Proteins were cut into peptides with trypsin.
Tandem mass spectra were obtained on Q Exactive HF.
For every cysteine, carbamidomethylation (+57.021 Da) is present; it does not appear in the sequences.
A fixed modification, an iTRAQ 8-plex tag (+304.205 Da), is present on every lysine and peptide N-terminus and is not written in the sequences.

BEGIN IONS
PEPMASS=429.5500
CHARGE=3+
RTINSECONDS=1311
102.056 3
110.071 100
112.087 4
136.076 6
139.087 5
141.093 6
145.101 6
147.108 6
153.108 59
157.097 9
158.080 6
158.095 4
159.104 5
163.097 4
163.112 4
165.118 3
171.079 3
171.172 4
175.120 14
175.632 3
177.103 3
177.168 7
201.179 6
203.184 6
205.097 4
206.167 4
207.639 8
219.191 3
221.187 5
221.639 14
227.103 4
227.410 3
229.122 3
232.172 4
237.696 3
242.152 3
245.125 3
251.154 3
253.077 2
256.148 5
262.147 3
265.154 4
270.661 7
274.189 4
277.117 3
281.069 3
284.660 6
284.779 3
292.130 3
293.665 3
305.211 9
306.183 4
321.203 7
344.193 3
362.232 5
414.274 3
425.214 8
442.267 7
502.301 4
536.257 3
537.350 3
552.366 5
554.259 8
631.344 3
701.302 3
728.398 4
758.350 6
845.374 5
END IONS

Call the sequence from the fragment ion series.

A precursor at m/z 429.5500 with charge 3+ means a neutral mass of 1285.628 Da.

Series: y; read from: C-terminus; start: water plus a proton (19.018):
y1 175.120: +156.102 = R
y2 262.147: +87.027 = S
y3 425.214: +163.067 = Y
y4 554.259: +129.045 = E
y6 758.350: +204.091 = maybe F + G; order not shown
y7 845.374: +87.024 = S
Between the last y ion and the whole peptide (MH+): 441.26 = H with the terminal +304.21

Reading, N- to C-terminus: HS(204.091 Da)EYSR (unresolved stretches are given as masses).

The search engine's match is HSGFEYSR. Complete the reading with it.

- GF: calculated 204.090, observed 204.091
Total: 1285.636 Da calculated, 1285.628 Da from the precursor.

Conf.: almost certain
Fragment assignments:
- 175.120: y1
- 262.147: y2
- 425.214: y3
- 554.259: y4
- 758.350: y6
- 845.374: y7
- 442.267: b1
- 221.639: b1²⁺
- 265.154: b2²⁺
- 293.665: b3²⁺
- 158.095: y1-NH3
- 245.125: y2-NH3
- 256.148: b2-H2O²⁺
- 284.660: b3-H2O²⁺
- 414.274: a1
- 177.103: internal GF-CO
- 205.097: internal GF
- 277.117: internal FE
- 292.130: internal SGF
- 102.056: immonium E
- 110.071: immonium H
- 112.087: immonium R-NH3
- 136.076: immonium Y
- 305.211: intact tag